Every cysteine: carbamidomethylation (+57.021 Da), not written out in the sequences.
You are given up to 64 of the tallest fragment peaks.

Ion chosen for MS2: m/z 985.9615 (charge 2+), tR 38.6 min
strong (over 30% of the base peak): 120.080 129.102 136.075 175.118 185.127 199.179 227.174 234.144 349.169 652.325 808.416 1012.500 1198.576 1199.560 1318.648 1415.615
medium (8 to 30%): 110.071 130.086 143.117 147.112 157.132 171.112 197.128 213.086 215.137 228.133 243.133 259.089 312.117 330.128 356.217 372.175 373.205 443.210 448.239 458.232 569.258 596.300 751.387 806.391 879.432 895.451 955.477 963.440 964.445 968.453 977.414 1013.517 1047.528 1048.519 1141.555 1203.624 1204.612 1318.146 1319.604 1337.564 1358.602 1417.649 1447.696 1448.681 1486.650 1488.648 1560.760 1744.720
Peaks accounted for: 147.112 is y1+ +K, 234.144 is y2+ +S, 349.169 is y3+ +D, 448.239 is y4+ +V, 652.325 is y6+ +GF, 751.387 is y7+ +V, 808.416 is y8+ +G, 955.477 is y9+ +F, 1012.500 is y10+ +G, 1141.555 is y11+ +E, 1198.576 is y12+ +G, 1358.602 is y13+ +C, 1415.615 is y14+ +G, 1486.650 is y15+ +A, 1744.720 is y17+ +EE, 227.174 is b2+ +II, 356.217 is b3+ +E, 1319.604 is b13+, 129.102 is y1-H2O+, 130.086 is y1-NH3+, 199.179 is a2+, 215.137 is IE-CO internal, 243.133 is IE internal, 259.089 is EE internal, 312.117 is EEA-H2O internal, 330.128 is EEA internal, 372.175 is IEE internal, 443.210 is IEEA internal, 120.080 is immonium F
Sequences that fit:
1. IIEEAGCGEGFGVGFVDSK [99%]
Theoretical neutral mass: 1969.9091 Da | Error: -0.4 ppm | Matched intensity: 57% | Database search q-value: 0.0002

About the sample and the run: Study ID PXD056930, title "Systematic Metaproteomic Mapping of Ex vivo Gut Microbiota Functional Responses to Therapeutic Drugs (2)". Sample details: organism: human gut metagenome; material: feces (ex vivo cultured gut microbiota). Digestion protease: trypsin. These are HCD spectra acquired on Orbitrap Exploris 480.